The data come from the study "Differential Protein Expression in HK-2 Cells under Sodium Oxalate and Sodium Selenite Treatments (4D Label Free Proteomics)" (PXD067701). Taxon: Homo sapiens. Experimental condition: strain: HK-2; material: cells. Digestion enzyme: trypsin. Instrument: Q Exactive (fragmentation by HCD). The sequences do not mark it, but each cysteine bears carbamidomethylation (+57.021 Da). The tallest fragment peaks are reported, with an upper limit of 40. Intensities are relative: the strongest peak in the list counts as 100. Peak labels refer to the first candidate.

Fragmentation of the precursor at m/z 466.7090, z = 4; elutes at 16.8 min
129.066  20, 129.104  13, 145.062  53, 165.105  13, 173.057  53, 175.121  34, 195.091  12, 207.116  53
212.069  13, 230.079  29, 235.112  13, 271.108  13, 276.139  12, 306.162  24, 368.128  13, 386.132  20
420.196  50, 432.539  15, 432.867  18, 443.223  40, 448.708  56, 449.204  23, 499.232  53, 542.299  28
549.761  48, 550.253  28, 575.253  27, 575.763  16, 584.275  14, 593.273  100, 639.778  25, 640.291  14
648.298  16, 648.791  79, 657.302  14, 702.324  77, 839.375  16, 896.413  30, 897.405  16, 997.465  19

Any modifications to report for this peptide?
The answer is no.

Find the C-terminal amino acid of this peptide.
It is arginine (R).

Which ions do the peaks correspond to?
y1 +R: 175.121
y2 +M: 306.162
y3 +H: 443.223
y4 +V: 542.299
y5 +C: 702.324
y6 +H: 839.375
y6(2+): 420.196
y7 +G: 896.413
y7(2+): 448.708
y8 +T: 997.465
y8(2+): 499.232
y9(2+) +T: 549.761
y10(2+) +S: 593.273
y11(2+) +Q: 657.302
b2 +DG: 173.057
b3 +G: 230.079
y11-H2O(2+): 648.298
y11-NH3(2+): 648.791
b3-H2O: 212.069
b5-H2O: 386.132
a2: 145.062
int GH: 195.091
int SF-CO: 207.116
int SF: 235.112
int FQ: 276.139

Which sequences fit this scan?
- DGGSSFQSTTGHCVHMR	very strong, 99%

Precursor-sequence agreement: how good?
The calculated m/z equals 466.7020; accordingly, the error equals +15.0 ppm.

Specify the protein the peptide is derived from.
Heterogeneous nuclear ribonucleoprotein H2 (HNRNPH2, P55795), residues 278 to 294.

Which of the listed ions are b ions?
b2 and b3.